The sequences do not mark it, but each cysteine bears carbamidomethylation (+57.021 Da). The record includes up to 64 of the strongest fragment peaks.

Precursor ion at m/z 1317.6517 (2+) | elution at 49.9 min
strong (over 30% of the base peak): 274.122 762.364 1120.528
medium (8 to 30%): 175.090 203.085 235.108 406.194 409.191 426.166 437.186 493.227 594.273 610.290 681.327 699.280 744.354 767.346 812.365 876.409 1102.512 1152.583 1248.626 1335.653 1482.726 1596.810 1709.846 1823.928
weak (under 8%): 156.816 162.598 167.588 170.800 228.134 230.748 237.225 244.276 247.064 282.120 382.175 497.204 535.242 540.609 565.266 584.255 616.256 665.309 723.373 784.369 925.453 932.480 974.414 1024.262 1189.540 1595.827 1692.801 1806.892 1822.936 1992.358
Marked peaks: 406.19 y4; 493.23 y5; 594.27 y6; 665.31 y7; 762.36 y8; 876.41 y9; 1120.53 y11; 1248.63 y12; 1335.65 y13; 1482.73 y14; 1709.85 y16; 1822.94 y17; 203.09 b2; 274.12 b3; 437.19 b4; 584.26 b5; 699.28 b6; 812.37 b7; 925.45 b8; 1152.58 b10; 744.35 y8-H2O; 1102.51 y11-H2O; 175.09 a2; 409.19 a4; 784.37 a7; 228.13 internal IN; 235.11 internal AY; 382.18 internal AYF; 426.17 internal YFD; 497.20 internal AYFD; 1823.93 y17 iso1
Sequences that fit:
#1 AMAYFDLINLFSKPFNPATSGSDK (99%)
Formula: C121H180N28O36S | Theoretical neutral mass: 2633.2836 Da | Mass error: +2.0 ppm | Intensity explained: 77% | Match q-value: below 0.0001 | Source protein: RagB/SusD domain protein (Fjoh_4672, A5FAV5) | Protein's organism: Flavobacterium johnsoniae

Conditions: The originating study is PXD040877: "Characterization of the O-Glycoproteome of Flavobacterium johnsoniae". Sample species: Flavobacterium johnsoniae UW101. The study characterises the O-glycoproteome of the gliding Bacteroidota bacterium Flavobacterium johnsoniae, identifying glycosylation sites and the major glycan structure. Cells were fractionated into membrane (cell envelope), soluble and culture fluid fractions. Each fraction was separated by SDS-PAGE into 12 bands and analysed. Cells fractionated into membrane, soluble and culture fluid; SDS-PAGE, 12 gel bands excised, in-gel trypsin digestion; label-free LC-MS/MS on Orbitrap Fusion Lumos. The sample: strain: UW101; extract: SDS-PAGE gel bands, trypsin digest. Peptides were produced with trypsin as the protease. Instrument: Orbitrap Fusion Lumos.